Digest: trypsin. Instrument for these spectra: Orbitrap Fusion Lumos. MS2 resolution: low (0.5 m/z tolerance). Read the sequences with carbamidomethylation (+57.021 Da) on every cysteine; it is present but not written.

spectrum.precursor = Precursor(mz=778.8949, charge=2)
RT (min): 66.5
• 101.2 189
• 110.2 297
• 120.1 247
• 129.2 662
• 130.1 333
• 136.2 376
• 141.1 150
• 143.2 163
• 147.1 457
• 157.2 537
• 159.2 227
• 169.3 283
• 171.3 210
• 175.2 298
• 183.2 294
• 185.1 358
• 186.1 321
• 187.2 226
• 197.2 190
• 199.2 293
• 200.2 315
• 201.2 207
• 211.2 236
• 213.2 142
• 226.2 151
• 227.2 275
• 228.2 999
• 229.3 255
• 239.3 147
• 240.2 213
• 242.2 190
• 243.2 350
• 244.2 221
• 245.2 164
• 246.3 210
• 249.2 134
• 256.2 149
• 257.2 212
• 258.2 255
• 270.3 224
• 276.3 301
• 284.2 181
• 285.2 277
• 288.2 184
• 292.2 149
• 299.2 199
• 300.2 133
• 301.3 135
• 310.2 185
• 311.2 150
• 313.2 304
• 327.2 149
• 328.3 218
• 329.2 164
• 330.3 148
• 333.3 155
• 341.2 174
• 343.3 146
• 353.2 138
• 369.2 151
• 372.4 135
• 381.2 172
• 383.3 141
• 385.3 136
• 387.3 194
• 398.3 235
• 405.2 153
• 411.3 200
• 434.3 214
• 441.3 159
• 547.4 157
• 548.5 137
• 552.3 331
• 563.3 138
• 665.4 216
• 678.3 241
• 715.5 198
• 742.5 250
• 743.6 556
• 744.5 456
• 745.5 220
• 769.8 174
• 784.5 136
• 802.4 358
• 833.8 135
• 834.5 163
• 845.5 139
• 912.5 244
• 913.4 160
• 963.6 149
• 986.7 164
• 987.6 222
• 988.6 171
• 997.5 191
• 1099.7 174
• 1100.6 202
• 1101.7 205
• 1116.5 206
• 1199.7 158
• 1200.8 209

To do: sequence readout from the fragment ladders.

Precursor neutral mass is 1555.775 Da (m/z 778.8949, charge state 2+).

y fragments, read from the C-terminus, starting with one water and one proton (19.018):
y1 147.1: +128.1 = K/Q
y2 276.3: +129.2 = E
y3 405.2: +128.9 = E
y4 552.3: +147.1 = F
y5 665.4: +113.1 = L/I
y6 802.4: +137.0 = H
y8 1116.5: +314.1 = possibly K/Q + W
Gap between the last y ion and the whole peptide (MH+): 440.3 = residues left unassigned

b series, read from the N-terminus, beginning at a proton (1.007):
b2 185.1: +184.1 = possibly A + L/I, or P + S
b3 313.2: +128.1 = K/Q
b4 441.3: +128.1 = K/Q

That gives <184.1>(K/Q)(K/Q)<314.1>HLFEE(K/Q); these steps do not settle the rest. I and L are not distinguished.

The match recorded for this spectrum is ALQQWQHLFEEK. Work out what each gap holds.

AL weighs 184.121, for the gap of 184.1.
WQ weighs 314.138, for the gap of 314.1.
Its calculated mass is 1555.778 Da, and the precursor gives 1555.775.

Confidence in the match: 0.99
Fragment matches: y1-H2O = 129.2; y11++ = 743.6; a2 = 157.2; y1 = 147.1; y6 = 802.4; b2 = 185.1; y4 = 552.3; b3 = 313.2; y2 = 276.3; imm H = 110.2; a3 = 285.2; y2-H2O = 258.2; imm F = 120.1; y7-H2O = 912.5; imm W = 159.2; b8-H2O = 987.6; y5 = 665.4; y8 = 1116.5; b8-H2O iso1 = 988.6; y7-H2O iso1 = 913.4; b4 = 441.3; y3 = 405.2; y6-H2O = 784.5